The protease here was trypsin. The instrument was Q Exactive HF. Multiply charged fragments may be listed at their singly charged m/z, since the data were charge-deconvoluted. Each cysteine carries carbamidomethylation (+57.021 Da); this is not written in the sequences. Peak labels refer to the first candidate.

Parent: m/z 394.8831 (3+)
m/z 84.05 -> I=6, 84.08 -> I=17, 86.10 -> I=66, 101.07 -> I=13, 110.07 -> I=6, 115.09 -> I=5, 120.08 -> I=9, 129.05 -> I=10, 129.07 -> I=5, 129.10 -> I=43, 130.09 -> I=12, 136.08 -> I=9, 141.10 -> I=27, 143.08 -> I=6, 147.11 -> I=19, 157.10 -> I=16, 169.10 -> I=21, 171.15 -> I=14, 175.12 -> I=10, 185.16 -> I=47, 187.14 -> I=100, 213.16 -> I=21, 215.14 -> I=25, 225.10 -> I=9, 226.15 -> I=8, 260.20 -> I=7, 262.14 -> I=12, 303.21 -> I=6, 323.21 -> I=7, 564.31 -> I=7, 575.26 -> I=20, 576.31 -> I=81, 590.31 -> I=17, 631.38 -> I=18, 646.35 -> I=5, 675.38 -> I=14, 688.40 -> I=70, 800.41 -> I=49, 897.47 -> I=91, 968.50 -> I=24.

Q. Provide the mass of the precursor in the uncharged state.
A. Subtract 1.00728 from the m/z and multiply the result by 3: 1181.627 Da.

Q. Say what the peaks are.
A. 84.05 E-H2O immonium; 84.08 K-NH3 immonium; 86.10 L/I immonium; 129.10 y1-H2O; 130.09 y1-NH3; 141.10 internal AP-CO; 147.11 y1; 169.10 internal AP; 187.14 a2; 215.14 b2; 226.15 internal PK; 262.14 y2; 323.21 internal PPK; 575.26 y5; 688.40 b7-NH3; 800.41 y7; 897.47 y8; 968.50 y9

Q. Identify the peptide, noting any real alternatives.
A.
- TLAPPKPSEDK, very strong

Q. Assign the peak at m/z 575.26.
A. You are looking at y5 at m/z 575.26, which corresponds to the last 5 residues (PSEDK), charge 1+.

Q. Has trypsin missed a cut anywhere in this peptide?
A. Zero.

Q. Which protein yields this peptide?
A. Transcription factor TGA9 (TGA9, Q93XM6), residues 155 to 165 (not unique: other genes encoding it, 4).